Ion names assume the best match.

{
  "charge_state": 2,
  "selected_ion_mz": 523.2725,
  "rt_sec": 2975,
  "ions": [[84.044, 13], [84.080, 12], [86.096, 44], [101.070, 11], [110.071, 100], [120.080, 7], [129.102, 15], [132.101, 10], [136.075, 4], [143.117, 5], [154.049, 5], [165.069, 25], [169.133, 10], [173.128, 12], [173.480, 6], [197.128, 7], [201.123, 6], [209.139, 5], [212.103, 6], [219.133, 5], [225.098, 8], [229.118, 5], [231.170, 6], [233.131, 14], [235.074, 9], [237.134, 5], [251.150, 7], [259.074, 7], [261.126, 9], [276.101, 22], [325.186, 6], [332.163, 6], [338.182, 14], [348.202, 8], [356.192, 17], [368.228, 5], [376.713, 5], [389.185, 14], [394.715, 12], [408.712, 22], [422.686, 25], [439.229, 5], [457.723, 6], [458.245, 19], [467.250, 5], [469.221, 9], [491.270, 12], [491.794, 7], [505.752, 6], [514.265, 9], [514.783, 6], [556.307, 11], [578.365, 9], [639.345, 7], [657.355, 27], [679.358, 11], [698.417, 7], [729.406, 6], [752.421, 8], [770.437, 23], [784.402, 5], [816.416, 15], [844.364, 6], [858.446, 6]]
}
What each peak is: 132.101 y(1) +L, 219.133 y(2) +S, 356.192 y(3) +H, 556.307 y(5) +SL, 657.355 y(6) +T, 770.437 y(7) +I, 276.101 b(2) +M(+15.99)Q, 389.185 b(3) +I, 457.723 b(8)^2, 201.123 y(2)-18, 338.182 y(3)-18, 639.345 y(6)-18, 212.103 b(2)-64, 259.074 b(2)-17, 325.186 b(3)-64, 491.270 parent-64^2, 514.265 parent-18^2, 225.098 HS internal, 251.150 LH internal, 439.229 TSLH internal, 84.044 immonium Q-17, 86.096 immonium L/I, 101.070 immonium Q, 110.071 immonium H
Suggested sequence: M(+15.99)QITSLHSL [firm, 99%]
Modifications: oxidation on M1
Chemical formula: C44H76N12O15S
Calculated mass: 1044.5274 Da
Precursor mass error: +2.9 ppm
Intensity explained: 51%
Backbone bonds with an ion: 6 of 8
Protein: GMP synthase [glutamine-hydrolyzing] (GMPS, P49915)
Position in protein: 499-507
Protein's organism: Homo sapiens
Precursor neutral mass: 1044.530 Da
Residues the ladder does not order: M1-Q2, S5-L6
Further peaks fit a co-eluting peptide: M(+15.99)LAHPLHVI [z=2] - 231.170 y(2), 261.126 b(2), 332.163 b(3), 368.228 y(3), 469.221 b(4), 578.365 y(5), 679.358 b(6), 816.416 b(7)

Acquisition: The sample was taken from Homo sapiens. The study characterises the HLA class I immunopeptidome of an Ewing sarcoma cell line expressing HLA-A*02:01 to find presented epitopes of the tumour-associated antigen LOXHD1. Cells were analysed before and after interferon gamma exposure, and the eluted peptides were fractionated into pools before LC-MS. Recorded for this sample: run type: fraction series; strain: SK-N-MC expressing HLA-A*02:01; material: cells; health: Ewing sarcoma; treatment: interferon gamma; dose: 100 IU/mL; time: 24 h; extract: HLA class I peptides (bb7.2 immunoprecipitation); fraction: 1. Which protease was used? None; the peptides were measured undigested. Spectra were acquired by HCD fragmentation; the instrument was Orbitrap Fusion.